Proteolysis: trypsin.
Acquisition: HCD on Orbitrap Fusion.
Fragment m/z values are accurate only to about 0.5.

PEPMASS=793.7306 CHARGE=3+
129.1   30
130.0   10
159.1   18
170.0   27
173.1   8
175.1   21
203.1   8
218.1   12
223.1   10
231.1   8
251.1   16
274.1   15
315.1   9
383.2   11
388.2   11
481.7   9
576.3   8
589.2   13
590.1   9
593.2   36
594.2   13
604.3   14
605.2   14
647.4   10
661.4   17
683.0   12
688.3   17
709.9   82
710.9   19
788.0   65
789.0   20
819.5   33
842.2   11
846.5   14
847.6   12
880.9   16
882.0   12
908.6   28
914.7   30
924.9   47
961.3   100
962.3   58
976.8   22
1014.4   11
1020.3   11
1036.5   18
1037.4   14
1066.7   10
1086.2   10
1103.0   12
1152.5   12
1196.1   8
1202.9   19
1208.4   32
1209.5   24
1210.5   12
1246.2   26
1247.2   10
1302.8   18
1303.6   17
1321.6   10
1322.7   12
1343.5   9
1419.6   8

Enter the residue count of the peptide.
Residues: 21.

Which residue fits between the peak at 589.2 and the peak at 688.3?
Spacing 99.1 -> valine (V), residue mass 99.1.

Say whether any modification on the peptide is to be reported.
No modifications to list.

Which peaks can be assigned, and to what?
y1 (175.1), y2 (274.1), y5 (593.2), y8 (1036.5), y10 (1208.4), y10 2+ (605.2), y11 (1321.6), y11 2+ (661.4), y12 2+ (709.9), b5 (589.2), b6 (688.3), b7 2+ (388.2), b9 (961.3), b13 (1343.5), a1 (129.1), y15 2+ or b8 (846.5), b20 2+ or y20-H2O 2+ (1103.0), precursor-H2O 3+ (788.0), immonium W (159.1), y5 iso1 (594.2), b9 iso1 (962.3), y8 iso1 (1037.4), y10 iso1 (1209.5)

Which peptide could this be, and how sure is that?
RMATEVSADPLGDEWKGYVVR
Reliability: firm
Alternative assignments: n/a

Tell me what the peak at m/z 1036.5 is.
m/z 1036.5, ion y8, the last 8 residues (EWKGYVVR), charge 1+.

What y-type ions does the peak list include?
y1, y2, y5, y8, y10, y11 and y12.

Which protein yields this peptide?
40S ribosomal protein S6 (rps6.L, Q7ZYU0), residues 31 to 51.